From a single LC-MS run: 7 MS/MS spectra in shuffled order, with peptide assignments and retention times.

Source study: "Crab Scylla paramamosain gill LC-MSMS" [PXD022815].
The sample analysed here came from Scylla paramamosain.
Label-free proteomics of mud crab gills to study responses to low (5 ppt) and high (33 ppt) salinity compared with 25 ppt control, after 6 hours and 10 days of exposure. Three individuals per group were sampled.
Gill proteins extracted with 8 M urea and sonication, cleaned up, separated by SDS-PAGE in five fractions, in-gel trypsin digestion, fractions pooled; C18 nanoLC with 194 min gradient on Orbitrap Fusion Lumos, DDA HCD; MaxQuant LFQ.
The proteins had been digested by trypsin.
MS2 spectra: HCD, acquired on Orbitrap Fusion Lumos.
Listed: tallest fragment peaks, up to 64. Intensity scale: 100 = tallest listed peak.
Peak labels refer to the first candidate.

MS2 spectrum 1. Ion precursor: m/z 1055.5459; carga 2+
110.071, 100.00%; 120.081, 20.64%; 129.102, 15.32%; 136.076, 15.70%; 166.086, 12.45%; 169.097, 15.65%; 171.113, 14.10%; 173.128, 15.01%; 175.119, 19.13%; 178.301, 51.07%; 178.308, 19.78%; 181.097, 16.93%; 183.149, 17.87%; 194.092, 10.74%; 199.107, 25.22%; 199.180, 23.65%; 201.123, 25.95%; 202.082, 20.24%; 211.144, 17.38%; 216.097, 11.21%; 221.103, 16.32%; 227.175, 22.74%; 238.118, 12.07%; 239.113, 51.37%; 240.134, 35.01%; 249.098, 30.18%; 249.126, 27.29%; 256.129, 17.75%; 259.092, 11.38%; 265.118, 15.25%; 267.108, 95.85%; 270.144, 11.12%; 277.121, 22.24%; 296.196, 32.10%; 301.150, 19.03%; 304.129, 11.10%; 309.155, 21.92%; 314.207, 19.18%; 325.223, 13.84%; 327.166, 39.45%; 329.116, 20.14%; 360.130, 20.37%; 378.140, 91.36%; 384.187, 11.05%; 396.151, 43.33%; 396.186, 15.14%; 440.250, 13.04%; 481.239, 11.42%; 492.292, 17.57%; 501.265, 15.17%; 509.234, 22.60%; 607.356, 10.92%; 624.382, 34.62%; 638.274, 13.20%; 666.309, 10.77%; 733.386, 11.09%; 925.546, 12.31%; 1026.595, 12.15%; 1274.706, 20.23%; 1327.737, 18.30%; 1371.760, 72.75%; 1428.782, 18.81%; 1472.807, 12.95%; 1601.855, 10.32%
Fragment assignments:
624.382 → y_6
925.546 → y_9
1026.595 → y_10
1274.706 → y_12
1371.760 → y_13
1472.807 → y_14
1601.855 → y_15
267.108 → b_2
396.151 → b_3
509.234 → b_4
638.274 → b_5
607.356 → y_6-17
249.098 → b_2-18
378.140 → b_3-18
239.113 → a_2
481.239 → a_4
169.097 → PA internal
171.113 → TP-28 internal
173.128 → SI-28 internal
181.097 → TP-18 internal
183.149 → IP-28 internal
199.107 → TP internal
201.123 → SI internal
211.144 → IP internal
240.134 → PAA internal
259.092 → EE internal
110.071 → imm(H)
120.081 → imm(F)
Match: HEELETPTFTTSIPAAIRP (confident)
Retention time: 51.7 min

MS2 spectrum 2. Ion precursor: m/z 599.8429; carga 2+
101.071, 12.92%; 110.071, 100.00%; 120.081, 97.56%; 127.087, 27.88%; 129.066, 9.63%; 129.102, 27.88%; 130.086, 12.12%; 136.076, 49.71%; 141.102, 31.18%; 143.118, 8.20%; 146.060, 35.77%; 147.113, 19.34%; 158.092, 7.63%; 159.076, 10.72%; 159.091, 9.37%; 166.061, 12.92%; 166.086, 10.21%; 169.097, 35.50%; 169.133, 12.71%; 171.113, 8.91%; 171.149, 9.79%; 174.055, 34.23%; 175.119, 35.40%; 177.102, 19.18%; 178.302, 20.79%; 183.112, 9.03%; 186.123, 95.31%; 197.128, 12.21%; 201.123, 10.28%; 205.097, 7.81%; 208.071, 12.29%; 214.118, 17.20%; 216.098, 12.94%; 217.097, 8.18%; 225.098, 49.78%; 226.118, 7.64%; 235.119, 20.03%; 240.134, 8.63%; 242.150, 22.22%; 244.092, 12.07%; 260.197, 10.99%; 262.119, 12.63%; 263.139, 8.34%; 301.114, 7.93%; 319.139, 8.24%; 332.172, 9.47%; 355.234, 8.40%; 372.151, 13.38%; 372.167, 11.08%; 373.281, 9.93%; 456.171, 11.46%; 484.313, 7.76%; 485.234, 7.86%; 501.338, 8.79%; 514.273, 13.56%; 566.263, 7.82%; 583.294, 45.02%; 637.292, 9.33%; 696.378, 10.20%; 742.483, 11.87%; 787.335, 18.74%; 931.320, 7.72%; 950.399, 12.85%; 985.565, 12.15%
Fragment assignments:
147.113 → y_1
260.197 → y_2
373.281 → y_3
501.338 → y_4
742.483 → y_7
985.565 → y_9
214.118 → b_2
129.102 → y_1-18
130.086 → y_1-17
484.313 → y_4-17
186.123 → a_2
101.071 → imm(Q)
Match: NVNEGALQLLK (confident)
Retention time: 39.7 min

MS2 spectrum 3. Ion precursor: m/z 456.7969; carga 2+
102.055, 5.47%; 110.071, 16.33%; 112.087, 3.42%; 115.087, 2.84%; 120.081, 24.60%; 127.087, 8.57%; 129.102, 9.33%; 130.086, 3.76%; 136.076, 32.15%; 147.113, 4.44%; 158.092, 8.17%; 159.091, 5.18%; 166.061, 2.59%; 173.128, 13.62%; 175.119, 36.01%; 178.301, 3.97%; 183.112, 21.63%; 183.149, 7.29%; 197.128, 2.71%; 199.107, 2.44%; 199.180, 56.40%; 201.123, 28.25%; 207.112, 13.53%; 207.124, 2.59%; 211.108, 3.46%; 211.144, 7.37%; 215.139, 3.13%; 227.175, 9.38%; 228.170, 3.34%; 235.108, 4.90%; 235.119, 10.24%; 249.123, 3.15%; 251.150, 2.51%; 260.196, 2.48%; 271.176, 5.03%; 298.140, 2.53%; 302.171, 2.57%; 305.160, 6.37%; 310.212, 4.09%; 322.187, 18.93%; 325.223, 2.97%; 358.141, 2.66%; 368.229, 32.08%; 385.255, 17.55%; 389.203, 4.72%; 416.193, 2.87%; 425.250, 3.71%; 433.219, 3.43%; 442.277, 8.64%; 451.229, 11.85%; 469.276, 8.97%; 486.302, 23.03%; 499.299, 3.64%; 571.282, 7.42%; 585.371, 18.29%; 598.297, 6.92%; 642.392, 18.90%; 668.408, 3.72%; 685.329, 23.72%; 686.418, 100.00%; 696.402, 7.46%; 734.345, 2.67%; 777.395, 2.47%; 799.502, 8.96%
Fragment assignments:
175.119 → y_1
385.255 → y_3
486.302 → y_4
585.371 → y_5
686.418 → y_6
799.502 → y_7
227.175 → b_2
158.092 → y_1-17
271.176 → y_2-17
368.229 → y_3-17
469.276 → y_4-17
668.408 → y_6-18
310.212 → b_3-18
199.180 → a_2
173.128 → TV-28 internal
183.112 → TV-18 internal
183.149 → PL-28 internal
197.128 → IT-18 internal
199.107 → TP internal
201.123 → TV internal
211.144 → PL internal
215.139 → IT internal
302.171 → TVT internal
112.087 → imm(R-17)
Match: LITVTPLR (confident)
Retention time: 34.6 min

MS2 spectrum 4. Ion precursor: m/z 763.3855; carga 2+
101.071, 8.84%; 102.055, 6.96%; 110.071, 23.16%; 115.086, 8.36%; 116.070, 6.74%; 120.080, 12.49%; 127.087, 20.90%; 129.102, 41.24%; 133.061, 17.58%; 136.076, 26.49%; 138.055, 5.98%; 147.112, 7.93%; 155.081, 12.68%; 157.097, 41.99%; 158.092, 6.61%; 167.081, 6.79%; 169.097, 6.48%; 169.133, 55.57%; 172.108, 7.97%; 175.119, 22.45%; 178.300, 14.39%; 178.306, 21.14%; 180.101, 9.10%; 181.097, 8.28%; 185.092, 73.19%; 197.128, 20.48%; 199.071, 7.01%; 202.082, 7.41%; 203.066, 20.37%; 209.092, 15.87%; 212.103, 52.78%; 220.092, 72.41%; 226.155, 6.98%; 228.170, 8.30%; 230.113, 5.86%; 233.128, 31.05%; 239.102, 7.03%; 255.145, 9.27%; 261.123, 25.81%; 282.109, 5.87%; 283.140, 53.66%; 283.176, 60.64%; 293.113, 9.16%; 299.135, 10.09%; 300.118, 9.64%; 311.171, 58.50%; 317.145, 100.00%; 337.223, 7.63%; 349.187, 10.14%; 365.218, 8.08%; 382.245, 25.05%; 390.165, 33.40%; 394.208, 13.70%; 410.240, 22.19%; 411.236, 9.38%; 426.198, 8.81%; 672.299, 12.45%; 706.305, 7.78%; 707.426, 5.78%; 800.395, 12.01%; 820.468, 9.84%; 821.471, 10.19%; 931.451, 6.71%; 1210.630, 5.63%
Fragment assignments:
133.061 → y_1
220.092 → y_2
317.145 → y_3
706.305 → y_6
212.103 → b_3
311.171 → b_4
410.240 → b_5
820.468 → b_9
202.082 → y_2-18
203.066 → y_2-17
299.135 → y_3-18
300.118 → y_3-17
283.176 → a_4
382.245 → a_5
283.140 → PGQ internal
390.165 → PYE internal
411.236 → KPGQ internal
672.299 → PGQPYE internal
101.071 → imm(Q)
102.055 → imm(E)
136.076 → imm(Y)
821.471 → b_9 13C
Match: GGPVVKPGQPYEPSN (confident)
Retention time: 23.2 min

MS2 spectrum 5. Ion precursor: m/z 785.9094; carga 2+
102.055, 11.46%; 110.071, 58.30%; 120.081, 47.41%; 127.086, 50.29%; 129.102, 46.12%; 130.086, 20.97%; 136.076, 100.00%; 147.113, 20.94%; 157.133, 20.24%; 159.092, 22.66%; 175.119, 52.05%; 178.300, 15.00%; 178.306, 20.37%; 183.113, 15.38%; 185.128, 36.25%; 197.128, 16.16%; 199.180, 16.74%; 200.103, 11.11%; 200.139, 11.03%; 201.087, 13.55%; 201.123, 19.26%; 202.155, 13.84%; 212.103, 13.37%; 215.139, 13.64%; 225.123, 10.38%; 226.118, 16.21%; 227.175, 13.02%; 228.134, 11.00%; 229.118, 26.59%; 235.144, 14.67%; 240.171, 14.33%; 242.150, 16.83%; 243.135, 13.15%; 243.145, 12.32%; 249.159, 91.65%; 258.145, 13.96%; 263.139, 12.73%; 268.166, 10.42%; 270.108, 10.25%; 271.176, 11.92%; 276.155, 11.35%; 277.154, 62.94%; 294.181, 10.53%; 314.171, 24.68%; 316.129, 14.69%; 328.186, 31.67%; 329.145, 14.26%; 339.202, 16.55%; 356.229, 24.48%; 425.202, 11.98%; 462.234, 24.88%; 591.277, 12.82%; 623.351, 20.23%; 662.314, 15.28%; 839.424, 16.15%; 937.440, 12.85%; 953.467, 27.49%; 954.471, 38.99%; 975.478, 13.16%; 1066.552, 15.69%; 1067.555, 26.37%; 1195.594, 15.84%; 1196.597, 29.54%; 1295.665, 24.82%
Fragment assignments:
175.119 → y_1
623.351 → y_5
839.424 → y_7
953.467 → y_8
1066.552 → y_9
1195.594 → y_10
277.154 → b_2
271.176 → y_2-17
249.159 → a_2
102.055 → imm(E)
120.081 → imm(F)
136.076 → imm(Y)
Match: LYVEINSETSFLR (confident)
Retention time: 52.9 min

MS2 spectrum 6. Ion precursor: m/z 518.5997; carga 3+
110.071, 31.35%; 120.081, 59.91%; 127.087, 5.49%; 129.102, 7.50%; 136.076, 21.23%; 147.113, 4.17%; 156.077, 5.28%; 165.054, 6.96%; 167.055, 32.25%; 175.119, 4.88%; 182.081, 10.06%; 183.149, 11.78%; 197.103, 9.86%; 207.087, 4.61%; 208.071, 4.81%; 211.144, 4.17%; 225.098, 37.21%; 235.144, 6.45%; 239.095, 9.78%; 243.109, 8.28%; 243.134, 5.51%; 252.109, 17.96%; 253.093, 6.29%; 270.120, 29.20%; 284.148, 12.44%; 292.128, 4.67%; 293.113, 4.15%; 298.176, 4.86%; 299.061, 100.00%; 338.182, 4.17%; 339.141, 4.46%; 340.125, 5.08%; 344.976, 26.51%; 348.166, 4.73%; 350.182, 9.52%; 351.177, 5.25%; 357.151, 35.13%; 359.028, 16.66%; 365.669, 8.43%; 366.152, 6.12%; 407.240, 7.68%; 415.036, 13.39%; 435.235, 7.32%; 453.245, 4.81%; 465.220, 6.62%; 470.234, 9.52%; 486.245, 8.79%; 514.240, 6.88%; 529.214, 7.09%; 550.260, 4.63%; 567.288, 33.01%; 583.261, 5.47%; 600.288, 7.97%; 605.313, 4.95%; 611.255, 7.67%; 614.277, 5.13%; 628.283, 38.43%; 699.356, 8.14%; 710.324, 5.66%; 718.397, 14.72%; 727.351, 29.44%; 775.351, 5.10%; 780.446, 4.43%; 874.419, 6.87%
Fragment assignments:
270.120 → y_2
357.151 → y_3
470.234 → y_4
567.288 → y_5
284.148 → y_5(2+)
514.240 → b_4
628.283 → b_5
727.351 → b_6
874.419 → b_7
252.109 → y_2-18
253.093 → y_2-17
339.141 → y_3-18
340.125 → y_3-17
550.260 → y_5-17
611.255 → b_5-17
710.324 → b_6-17
235.144 → a_2
486.245 → a_4
600.288 → a_5
699.356 → a_6
183.149 → IP-28 internal
197.103 → SH-28 internal
207.087 → SH-18 internal
211.144 → IP internal
225.098 → SH internal
298.176 → PIS internal
338.182 → ISH internal
351.177 → HNV internal
366.152 → NHN internal
435.235 → PISH internal
465.220 → NHNV internal
529.214 → YNHN internal
110.071 → imm(H)
120.081 → imm(F)
136.076 → imm(Y)
Match: VYNHNVFIPISHN (confident)
Retention time: 32.3 min

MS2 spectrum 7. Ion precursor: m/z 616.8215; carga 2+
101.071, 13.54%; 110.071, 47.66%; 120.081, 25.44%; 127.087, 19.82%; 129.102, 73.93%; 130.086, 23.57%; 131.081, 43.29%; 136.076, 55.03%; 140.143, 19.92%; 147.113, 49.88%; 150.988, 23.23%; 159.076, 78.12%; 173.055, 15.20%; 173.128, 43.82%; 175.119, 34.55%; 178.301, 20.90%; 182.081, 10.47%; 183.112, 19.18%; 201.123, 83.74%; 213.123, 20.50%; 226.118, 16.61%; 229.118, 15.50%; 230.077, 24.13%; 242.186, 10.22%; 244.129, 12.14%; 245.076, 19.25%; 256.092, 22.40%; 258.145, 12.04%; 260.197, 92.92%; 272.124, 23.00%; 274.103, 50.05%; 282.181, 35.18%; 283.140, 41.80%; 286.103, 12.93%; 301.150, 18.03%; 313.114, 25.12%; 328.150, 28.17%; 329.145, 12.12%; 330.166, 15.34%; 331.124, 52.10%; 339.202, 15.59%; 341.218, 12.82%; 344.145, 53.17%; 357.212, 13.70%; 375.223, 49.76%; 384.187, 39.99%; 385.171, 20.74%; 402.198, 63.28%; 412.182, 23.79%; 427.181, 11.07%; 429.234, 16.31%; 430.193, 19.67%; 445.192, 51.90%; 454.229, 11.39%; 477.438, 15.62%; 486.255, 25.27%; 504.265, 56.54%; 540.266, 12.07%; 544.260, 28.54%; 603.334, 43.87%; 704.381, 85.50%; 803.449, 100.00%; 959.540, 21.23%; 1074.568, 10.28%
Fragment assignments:
147.113 → y_1
260.197 → y_2
375.223 → y_3
504.265 → y_4
603.334 → y_5
704.381 → y_6
803.449 → y_7
959.540 → y_9
1074.568 → y_10
159.076 → b_2
274.103 → b_3
331.124 → b_4
430.193 → b_5
129.102 → y_1-18
130.086 → y_1-17
242.186 → y_2-18
357.212 → y_3-18
486.255 → y_4-18
256.092 → b_3-18
313.114 → b_4-18
412.182 → b_5-18
131.081 → a_2
402.198 → a_5
173.055 → GD internal
173.128 → VT-28 internal
183.112 → VT-18 internal
201.123 → VT internal
229.118 → VE internal
230.077 → GDG internal
245.076 → ED internal
272.124 → DGV internal
329.145 → GDGV internal
330.166 → TVE internal
344.145 → VED internal
429.234 → VTVE internal
445.192 → TVED internal
Match: TGDGVVTVEDLK (confident)
Retention time: 32.5 min